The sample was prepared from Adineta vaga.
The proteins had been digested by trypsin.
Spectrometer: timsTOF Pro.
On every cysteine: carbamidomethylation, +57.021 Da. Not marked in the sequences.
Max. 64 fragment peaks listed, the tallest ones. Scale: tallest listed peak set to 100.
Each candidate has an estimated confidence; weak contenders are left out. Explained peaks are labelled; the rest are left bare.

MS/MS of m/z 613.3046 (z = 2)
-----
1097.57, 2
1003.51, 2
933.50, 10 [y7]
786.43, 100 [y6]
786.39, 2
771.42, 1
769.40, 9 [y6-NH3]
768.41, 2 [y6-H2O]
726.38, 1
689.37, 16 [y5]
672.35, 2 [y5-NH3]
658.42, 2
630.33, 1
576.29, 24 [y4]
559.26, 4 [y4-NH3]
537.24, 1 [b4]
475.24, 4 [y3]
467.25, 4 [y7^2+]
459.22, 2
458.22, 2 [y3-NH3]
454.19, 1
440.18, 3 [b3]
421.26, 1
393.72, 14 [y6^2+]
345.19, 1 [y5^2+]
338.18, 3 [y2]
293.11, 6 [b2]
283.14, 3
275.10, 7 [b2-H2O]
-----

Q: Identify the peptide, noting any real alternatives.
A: [+42.0106]-SYFPITHYR [secure]